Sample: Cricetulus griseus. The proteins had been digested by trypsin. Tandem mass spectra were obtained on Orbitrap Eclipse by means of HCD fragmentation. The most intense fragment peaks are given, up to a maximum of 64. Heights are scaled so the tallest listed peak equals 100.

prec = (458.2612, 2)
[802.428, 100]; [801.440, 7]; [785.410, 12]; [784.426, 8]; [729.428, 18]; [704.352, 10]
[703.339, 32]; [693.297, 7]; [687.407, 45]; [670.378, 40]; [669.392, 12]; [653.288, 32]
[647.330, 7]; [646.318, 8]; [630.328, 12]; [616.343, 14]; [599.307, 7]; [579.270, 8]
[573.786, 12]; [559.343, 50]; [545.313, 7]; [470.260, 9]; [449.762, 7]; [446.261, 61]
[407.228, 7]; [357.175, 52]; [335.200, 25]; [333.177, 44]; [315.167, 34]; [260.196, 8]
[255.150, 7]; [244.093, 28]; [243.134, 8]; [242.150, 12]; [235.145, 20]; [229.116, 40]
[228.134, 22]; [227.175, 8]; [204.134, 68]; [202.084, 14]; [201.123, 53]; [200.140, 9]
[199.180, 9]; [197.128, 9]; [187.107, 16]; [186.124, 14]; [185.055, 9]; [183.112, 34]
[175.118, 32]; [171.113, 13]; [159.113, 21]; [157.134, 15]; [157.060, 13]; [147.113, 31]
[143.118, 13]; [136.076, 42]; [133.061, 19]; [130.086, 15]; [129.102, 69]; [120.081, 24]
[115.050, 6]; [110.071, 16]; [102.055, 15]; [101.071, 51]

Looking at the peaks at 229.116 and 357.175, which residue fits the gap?
Gap of 128.059 observed, consistent with residue mass 128.059 for glutamine (Q).

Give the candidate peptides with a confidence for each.
#1 LDQIIEGK	high

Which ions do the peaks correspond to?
{"y(1) +K": 147.113, "y(2) +G": 204.134, "y(3) +E": 333.177, "y(4) +I": 446.261, "y(5) +I": 559.343, "y(6) +Q": 687.407, "y(7) +D": 802.428, "b(2) +LD": 229.116, "b(3) +Q": 357.175, "b(4) +I": 470.260, "y(1)-H2O": 129.102, "y(1)-NH3": 130.086, "y(2)-H2O": 186.124, "y(2)-NH3": 187.107, "y(3)-H2O": 315.167, "y(6)-H2O": 669.392, "y(6)-NH3": 670.378, "y(6)-H2O++": 335.200, "y(7)-H2O": 784.426, "y(7)-NH3": 785.410, "a(2)": 201.123, "internal II-CO": 199.180, "internal II": 227.175, "internal QI": 242.150, "internal IE": 243.134, "internal DQ": 244.093, "immonium Q": 101.071, "immonium E": 102.055}

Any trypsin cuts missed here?
No missed sites.

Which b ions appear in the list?
b2, b3 and b4.

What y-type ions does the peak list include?
y1, y2, y3, y4, y5, y6 and y7.

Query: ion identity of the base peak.
The m/z 802.428 peak is y(7), meaning the last 7 residues (DQIIEGK), charge 1+.